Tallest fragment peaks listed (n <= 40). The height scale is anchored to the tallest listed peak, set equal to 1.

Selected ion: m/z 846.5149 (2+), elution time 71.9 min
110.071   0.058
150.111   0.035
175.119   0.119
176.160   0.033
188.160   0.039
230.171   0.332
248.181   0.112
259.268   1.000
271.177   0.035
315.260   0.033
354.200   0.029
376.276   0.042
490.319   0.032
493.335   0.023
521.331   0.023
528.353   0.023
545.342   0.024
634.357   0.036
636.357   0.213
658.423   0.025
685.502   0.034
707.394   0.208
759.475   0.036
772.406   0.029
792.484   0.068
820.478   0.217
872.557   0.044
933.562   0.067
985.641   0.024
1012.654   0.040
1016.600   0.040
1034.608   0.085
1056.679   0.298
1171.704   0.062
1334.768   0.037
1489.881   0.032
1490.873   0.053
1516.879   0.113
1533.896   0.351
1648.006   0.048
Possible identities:
- K(+229.16)YDAIITLGTVIR 85%
- (+229.16)-KYDAIITLGTVIR 10%
Positional isomers that this scan does not fully resolve.
Chemical formula: C75[13C]4H135N18[15N]O21; Monoisotopic mass: 1691.0184 Da; Precursor mass error: -1.9 ppm; Matched intensity: 48%; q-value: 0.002; Protein match: 6,7-dimethyl-8-ribityllumazine synthase (ribH, P11998); Position in protein: 71-83
Interpreted peaks (first sequence):
ion	m/z
tag ion	230.171
y10	1056.679
b5	820.478
b3	636.357
b4	707.394
y1	175.119
b7	1034.608
a5	792.484
b6	933.562
y11	1171.704
y8	872.557
b7-H2O	1016.600
y12	1334.768
y7	759.475
y2-NH3	271.177
y6	658.423
y9	985.641
y5	545.342
b2	521.331
a2	493.335

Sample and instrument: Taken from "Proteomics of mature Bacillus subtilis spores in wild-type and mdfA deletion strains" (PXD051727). The sample originates from Bacillus subtilis PY79. Conditions of this sample: strain: PY79; material: mature spores; extract: high pH reversed-phase peptide fraction; fraction: 6. For digestion, trypsin was used. The mass spectrometer used for acquisition was Orbitrap Fusion.